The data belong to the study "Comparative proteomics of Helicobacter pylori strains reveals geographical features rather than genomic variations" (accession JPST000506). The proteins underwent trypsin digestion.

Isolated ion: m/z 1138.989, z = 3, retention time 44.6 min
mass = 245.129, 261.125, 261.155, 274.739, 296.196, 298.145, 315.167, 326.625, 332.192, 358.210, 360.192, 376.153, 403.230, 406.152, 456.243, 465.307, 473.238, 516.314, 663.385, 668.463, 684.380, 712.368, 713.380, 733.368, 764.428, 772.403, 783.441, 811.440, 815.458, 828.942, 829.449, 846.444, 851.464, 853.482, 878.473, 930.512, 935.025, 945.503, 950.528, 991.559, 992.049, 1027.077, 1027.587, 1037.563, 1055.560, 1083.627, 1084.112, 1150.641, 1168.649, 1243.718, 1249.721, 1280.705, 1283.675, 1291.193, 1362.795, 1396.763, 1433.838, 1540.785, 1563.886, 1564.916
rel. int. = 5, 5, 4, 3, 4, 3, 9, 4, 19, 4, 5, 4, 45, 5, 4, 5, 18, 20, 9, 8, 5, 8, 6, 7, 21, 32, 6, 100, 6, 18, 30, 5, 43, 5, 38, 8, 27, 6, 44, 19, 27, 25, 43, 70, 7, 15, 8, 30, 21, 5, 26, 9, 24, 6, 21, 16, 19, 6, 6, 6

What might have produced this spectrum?
RGDGLNVVPFIDIM[+15.9949]LVLLAIVLSVSTFIAQGK - very high, 99%

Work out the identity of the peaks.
[(332.192, "y3"), (403.230, "y4"), (516.314, "y5"), (663.385, "y6"), (764.428, "y7"), (851.464, "y8"), (950.528, "y9"), (1037.563, "y10"), (1150.641, "y11"), (1249.721, "y12"), (1362.795, "y13"), (1433.838, "y14"), (712.368, "b7"), (811.440, "b8"), (1055.560, "b10"), (1168.649, "b11"), (1283.675, "b12"), (1396.763, "b13"), (772.403, "b14^2+"), (828.942, "b15^2+"), (878.473, "b16^2+"), (935.025, "b17^2+"), (991.559, "b18^2+"), (1027.077, "b19^2+"), (1083.627, "b20^2+"), (315.167, "y3-NH3"), (298.145, "b6-H2O^2+"), (684.380, "a7"), (245.129, "PF internal"), (261.125, "IM[+15.9949] internal"), (296.196, "VVP internal"), (358.210, "PFI internal"), (360.192, "M[+15.9949]LV internal"), (376.153, "DIM[+15.9949] internal"), (473.238, "PFID internal"), (829.449, "b15^2+ M+1"), (1027.587, "b19^2+ M+1")]

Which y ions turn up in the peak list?
y3, y4, y5, y6, y7, y8, y9, y10, y11, y12, y13 and y14.